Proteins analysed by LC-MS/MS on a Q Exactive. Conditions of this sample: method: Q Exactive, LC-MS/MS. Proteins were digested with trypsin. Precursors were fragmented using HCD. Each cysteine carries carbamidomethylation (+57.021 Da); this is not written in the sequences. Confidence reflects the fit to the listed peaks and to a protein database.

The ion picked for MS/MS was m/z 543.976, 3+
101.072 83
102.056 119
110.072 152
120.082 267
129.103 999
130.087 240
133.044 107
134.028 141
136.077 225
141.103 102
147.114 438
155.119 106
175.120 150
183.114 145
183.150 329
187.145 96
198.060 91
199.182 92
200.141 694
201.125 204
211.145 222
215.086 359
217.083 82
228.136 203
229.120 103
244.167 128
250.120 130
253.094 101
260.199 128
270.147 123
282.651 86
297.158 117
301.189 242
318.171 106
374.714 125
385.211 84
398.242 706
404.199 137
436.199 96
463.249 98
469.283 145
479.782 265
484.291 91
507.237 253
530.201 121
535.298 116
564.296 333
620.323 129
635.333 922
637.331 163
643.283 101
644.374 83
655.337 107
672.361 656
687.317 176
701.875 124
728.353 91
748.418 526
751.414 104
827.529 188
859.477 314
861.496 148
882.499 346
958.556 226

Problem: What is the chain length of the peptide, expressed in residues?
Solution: 14 amino acid residues.

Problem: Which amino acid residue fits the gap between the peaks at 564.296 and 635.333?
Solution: The distance between the peaks is 71.037, which fits the residue mass of alanine (A), 71.037.

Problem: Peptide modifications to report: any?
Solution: Yes, it bears deamidation on Q6.

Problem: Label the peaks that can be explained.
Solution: 129.103 is y1-18 | 130.087 is y1-17 | 133.044 is Imm-C(cam) | 147.114 is y1 | 211.145 is b2-17 | 282.651 is y4^2 | 318.171 is y5^2 | 374.714 is y6^2 | 385.211 is b7^2 | 463.249 is y3 | 479.782 is y8^2 | 535.298 is y9-18^2 | 564.296 is y4 | 635.333 is y5 | 655.337 is b6-17 | 672.361 is b6 | 701.875 is y12^2 | 748.418 is y6 | 751.414 is y13^2 | 861.496 is y7 | 882.499 is b8 | 958.556 is y8

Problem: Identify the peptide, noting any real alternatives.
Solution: {"KVDLSQ(deam)PLIATCRK": "99%"}

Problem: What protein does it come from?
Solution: Thiosulfate sulfurtransferase (TST, Q16762), residues 237 to 250.

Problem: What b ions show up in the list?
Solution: b6, b7 and b8.

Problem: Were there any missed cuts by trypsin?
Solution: Yes: after K1 and R13 (2 in all).

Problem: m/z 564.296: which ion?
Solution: The peak at m/z 564.296 is assigned to y4, which represents the last 4 residues (TCRK), charge 1+.